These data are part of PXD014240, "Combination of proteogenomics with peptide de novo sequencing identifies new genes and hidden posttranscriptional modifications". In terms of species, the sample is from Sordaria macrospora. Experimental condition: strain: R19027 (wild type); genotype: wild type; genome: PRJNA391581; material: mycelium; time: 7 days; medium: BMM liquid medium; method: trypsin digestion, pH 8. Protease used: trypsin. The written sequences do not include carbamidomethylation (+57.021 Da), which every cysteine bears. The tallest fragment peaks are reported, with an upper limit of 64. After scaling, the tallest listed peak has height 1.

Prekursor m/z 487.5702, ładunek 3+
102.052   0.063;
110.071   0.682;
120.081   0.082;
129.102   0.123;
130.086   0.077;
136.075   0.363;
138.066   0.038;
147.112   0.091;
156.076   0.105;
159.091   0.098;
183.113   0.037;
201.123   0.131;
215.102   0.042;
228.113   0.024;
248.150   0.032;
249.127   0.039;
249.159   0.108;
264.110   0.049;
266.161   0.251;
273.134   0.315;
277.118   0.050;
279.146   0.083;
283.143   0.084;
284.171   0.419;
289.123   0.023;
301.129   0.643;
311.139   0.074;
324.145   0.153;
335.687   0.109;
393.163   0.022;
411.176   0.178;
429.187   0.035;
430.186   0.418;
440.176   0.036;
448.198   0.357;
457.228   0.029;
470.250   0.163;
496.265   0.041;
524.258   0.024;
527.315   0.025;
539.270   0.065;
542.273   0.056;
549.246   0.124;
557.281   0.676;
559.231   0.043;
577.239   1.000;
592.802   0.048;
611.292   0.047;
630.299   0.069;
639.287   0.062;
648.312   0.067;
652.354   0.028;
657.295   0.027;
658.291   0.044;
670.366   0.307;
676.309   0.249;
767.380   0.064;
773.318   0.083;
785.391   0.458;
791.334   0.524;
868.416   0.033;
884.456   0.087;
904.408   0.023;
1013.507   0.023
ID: HYFEVDLSWHK
Match probability: 0.99
Not ruled out: none close
Calculated monoisotopic mass: 1459.6884 Da
Mass error: +0.2 ppm
Explained intensity: 90%
Backbone bonds with an ion: 9 of 10
From protein: Uricase (SMACR_02127, A0A8S8ZWE1)
Position in protein: 269-279
Neutral mass: 1459.689 Da
Ions assigned: {"110.071": "H immonium", "120.081": "F immonium", "129.102": "y1-18", "130.086": "y1-17", "136.075": "Y immonium", "147.112": "y1", "159.091": "W immonium", "183.113": "internal LS-18", "201.123": "internal LS", "215.102": "internal VD", "266.161": "y2-18", "273.134": "a2", "277.118": "internal FE", "279.146": "y4(2+)", "283.143": "internal YF-28", "284.171": "y2", "289.123": "b4(2+)", "301.129": "b2", "311.139": "internal YF", "324.145": "internal WH", "335.687": "y5(2+)", "411.176": "internal SWH", "430.186": "b3-18", "448.198": "b3", "457.228": "internal EVDL", "470.250": "y3", "524.258": "internal LSWH", "539.270": "y4-18", "549.246": "a4", "557.281": "y4", "559.231": "b4-18", "577.239": "b4", "648.312": "a5", "652.354": "y5-18", "658.291": "b5-18", "670.366": "y5", "676.309": "b5", "767.380": "y6-18", "773.318": "b6-18", "785.391": "y6", "791.334": "b6", "884.456": "y7", "1013.507": "y8"}